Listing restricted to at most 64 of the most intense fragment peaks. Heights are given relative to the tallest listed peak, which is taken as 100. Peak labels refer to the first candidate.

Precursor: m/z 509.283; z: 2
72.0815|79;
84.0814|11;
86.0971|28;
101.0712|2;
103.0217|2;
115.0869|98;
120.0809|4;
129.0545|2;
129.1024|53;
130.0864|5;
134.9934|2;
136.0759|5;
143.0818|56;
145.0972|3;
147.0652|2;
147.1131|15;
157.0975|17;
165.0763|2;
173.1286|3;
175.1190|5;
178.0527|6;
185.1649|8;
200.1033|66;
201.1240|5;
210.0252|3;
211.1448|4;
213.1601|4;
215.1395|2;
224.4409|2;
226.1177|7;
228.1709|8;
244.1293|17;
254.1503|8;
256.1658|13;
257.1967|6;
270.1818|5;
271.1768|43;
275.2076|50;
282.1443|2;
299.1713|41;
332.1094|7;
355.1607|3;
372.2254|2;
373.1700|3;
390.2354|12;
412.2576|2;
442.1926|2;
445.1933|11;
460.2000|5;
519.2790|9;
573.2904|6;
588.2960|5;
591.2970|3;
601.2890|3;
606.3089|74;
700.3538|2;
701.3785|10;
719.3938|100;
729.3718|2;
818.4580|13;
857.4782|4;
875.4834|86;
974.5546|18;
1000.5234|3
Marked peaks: imm V at 72.0815 | imm K-NH3 at 84.0814 | imm L/I at 86.0971 | a1 at 115.0869 | y1-H2O at 129.1024 | y1-NH3 at 130.0864 | b1 at 143.0818 | y1 at 147.1131 | internal GV at 157.0975 | internal LS-CO at 173.1286 | internal VL-CO at 185.1649 | b2 at 200.1033 | internal LS at 201.1240 | internal VL at 213.1601 | internal DK at 244.1293 | y2-H2O at 257.1967 | internal GVL at 270.1818 | a3 at 271.1768 | y2 at 275.2076 | b3 at 299.1713 | internal SED at 332.1094 | internal EDK-H2O at 355.1607 | y3-H2O at 372.2254 | internal EDK at 373.1700 | y3 at 390.2354 | b4 at 412.2576 | internal LSED at 445.1933 | y4 at 519.2790 | y5-H2O at 588.2960 | y5 at 606.3089 | y6-H2O at 701.3785 | y6 at 719.3938 | y7 at 818.4580 | y8-H2O at 857.4782 | y8 at 875.4834
Top hit: (carb)-VGVLSEDKK
Probability: 90%
Mods: carbamylation on the N-terminus | Calculated mass: 1016.5502 Da | Cleavages seen: 8 of 8 | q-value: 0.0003 | Observed mass: 1016.551 Da

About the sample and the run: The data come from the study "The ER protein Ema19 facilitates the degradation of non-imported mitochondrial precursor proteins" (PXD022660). The study's record names Chlamydomonas reinhardtii and Saccharomyces cerevisiae. The study asks how the ER membrane protein Ema19 affects the fate of mitochondrial precursor proteins that fail to be imported in yeast. Experimental condition: material: cell lysate; medium: full medium with 2% glucose; extract: GFP-Trap co-immunoprecipitation, on-bead tryptic digest. Enzymatic digestion was performed using trypsin. Instrument for these spectra: Q Exactive HF. The software merged each recognised isotope cluster into one peak at charge 1.